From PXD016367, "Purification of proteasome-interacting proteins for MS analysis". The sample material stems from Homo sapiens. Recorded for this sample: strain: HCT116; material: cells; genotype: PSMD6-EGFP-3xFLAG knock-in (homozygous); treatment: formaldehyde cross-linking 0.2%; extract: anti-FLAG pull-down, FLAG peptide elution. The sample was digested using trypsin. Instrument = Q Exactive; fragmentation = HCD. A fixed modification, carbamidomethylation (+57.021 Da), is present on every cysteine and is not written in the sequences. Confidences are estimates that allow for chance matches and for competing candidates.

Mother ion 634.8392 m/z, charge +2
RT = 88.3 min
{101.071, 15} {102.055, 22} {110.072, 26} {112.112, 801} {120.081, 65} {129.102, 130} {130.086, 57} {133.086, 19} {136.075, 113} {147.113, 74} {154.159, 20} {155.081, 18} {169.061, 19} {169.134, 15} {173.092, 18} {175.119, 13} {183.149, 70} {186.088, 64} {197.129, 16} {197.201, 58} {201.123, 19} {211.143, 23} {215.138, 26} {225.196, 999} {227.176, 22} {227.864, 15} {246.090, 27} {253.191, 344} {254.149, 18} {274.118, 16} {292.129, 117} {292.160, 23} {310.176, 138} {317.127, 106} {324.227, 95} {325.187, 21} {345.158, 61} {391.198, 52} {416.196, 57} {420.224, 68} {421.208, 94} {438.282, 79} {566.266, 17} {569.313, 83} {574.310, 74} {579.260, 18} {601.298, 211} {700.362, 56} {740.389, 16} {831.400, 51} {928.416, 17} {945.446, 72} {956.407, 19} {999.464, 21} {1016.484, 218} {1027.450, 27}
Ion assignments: 147.11 -> y1+ | 310.18 -> y2+ | 601.30 -> y4+ | 700.36 -> y5+ | 831.40 -> y6+ | 945.45 -> y7+ | 1016.48 -> y8+ | 253.19 -> b2+ | 324.23 -> b3+ | 569.31 -> b5+ | 129.10 -> y1-H2O+ | 130.09 -> y1-NH3+ | 420.22 -> y3-H2O+ | 421.21 -> y3-NH3+ | 928.42 -> y7-NH3+ | 999.46 -> y8-NH3+ | 112.11 -> a1+ | 225.20 -> a2+ | 186.09 -> int(AN) | 246.09 -> int(NM) | 292.13 -> int(YQ) | 317.13 -> int(ANM) | 345.16 -> int(NMV) | 391.20 -> int(VYQ) | 416.20 -> int(ANMV) | 101.07 -> Imm-Q | 136.08 -> Imm-Y
Call: [Delta:H(2)C(2)]-LLANMVYQYK
P(correct): 85%
Competing matches: another sequence or form (15%)
Theoretical neutral mass: 1267.6635 Da
Precursor mass error: +0.3 ppm
Matched intensity: 84%
Bonds covered: 7 of 9
Taxon: Homo sapiens
Neutral mass: 1267.664 Da
Residues the ladder does not order: L1-L2, Y7-Q8